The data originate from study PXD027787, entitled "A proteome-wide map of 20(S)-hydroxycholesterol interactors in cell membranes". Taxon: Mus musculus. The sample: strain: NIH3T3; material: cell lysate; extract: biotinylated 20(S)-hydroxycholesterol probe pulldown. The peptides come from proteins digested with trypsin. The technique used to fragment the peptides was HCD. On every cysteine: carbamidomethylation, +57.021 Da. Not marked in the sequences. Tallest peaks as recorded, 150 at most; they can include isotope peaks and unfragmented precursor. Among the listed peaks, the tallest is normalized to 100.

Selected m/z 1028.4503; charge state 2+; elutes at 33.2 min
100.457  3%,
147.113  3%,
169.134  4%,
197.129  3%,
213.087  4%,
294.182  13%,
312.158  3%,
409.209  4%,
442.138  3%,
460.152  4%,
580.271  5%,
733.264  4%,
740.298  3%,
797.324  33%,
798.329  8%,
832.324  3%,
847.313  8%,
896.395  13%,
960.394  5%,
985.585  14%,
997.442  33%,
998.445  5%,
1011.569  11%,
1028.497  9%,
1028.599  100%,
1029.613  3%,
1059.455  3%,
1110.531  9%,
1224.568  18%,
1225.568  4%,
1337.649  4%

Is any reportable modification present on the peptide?
No, there is none to report.

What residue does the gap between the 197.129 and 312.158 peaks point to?
Difference 115.029, in line with aspartate (D) (residue mass 115.027).

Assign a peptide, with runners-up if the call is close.
VPDSCCINITVGCGNDFK
Estimated probability: 99%

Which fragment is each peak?
147.11 y1, 169.13 a2, 197.13 b2, 213.09 int PD, 294.18 y2, 312.16 b3, 409.21 y3, 460.15 int PDSC, 580.27 y5, 733.26 int PDSCCI, 740.30 y6, 797.32 y7, 798.33 y7 M+1, 832.32 b7, 896.40 y8, 997.44 y9, 998.45 y9 M+1, 1059.46 b9, 1110.53 y10, 1224.57 y11, 1225.57 y11 M+1, 1337.65 y12